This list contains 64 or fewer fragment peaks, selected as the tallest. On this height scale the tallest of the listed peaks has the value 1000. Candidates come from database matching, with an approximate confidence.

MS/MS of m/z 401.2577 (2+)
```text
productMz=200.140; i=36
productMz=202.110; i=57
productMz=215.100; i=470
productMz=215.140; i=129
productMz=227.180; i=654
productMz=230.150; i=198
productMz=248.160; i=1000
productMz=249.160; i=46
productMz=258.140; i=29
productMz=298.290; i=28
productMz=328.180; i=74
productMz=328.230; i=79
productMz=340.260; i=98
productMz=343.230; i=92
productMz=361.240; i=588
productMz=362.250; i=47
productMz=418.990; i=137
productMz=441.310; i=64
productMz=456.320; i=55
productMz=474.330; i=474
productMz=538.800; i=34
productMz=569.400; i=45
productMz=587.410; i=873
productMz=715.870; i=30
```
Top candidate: DVLLLTK - very high, 98%
Modified residues: none
Theoretical neutral mass: 800.5008 Da
Error: +0.1 ppm
Matched intensity: 75%
Backbone bonds with an ion: 4 of 6
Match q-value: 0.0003
Precursor neutral mass: 800.501 Da
Specificity: one end was not made by the enzyme
Stretches of unproven order: D1-V2, T6-K7
Identified fragments: b2 = 215.100, internal LT = 215.140, y2-18 = 230.150, y2 = 248.160, internal LLL = 340.260, y3-18 = 343.230, y3 = 361.240, y4-18 = 456.320, y4 = 474.330, y5-18 = 569.400, y5 = 587.410

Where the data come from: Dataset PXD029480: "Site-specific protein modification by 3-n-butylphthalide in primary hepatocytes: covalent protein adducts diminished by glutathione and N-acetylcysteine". Sample: Rattus norvegicus. Protease: trypsin. Instrument | Q Exactive HF-X.